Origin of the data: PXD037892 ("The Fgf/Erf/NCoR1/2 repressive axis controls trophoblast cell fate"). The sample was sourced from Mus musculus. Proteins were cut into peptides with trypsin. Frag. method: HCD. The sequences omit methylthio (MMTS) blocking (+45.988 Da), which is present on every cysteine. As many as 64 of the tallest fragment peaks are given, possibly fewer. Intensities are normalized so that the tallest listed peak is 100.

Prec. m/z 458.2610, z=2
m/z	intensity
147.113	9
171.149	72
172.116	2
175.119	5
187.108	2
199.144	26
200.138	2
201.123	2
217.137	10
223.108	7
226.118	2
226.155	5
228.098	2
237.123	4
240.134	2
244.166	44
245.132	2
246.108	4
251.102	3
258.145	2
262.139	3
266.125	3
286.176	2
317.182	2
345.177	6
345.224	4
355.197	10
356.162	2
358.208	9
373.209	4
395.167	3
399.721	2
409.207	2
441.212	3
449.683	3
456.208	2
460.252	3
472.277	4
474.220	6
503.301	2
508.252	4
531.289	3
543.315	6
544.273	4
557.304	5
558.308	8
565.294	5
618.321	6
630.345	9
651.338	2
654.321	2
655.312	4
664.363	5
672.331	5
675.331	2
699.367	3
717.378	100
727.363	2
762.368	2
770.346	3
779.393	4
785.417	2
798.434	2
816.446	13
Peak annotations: {"147.11": "y1 +K", "244.17": "y2 +P", "472.28": "y4 +VE", "630.35": "y6 +SA", "717.38": "y7 +S", "816.45": "y8 +V", "199.14": "b2 +VV", "286.18": "b3 +S", "373.21": "b4 +S", "543.32": "b6 +AV", "226.16": "y2-18", "699.37": "y7-18", "798.43": "y8-18", "399.72": "y8-18^2", "355.20": "b4-18", "171.15": "a2", "187.11": "int. VS", "228.10": "int. SSA-18", "240.13": "int. SAV-18", "246.11": "int. SSA", "258.15": "int. SAV", "345.18": "int. VSSA"}
Putative IDs:
#1 VVSSAVEPK: 99%
Modifications: none
Chemical formula: C40H70N10O14
Precursor mass error: +0.2 ppm
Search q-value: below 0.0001
Protein match: Bromodomain PHD finger transcription factor (Bptf, A2A654)
Residues: 1559-1567
Species: Mus musculus
Observed mass: 914.507 Da
Residues whose order the peaks leave open: none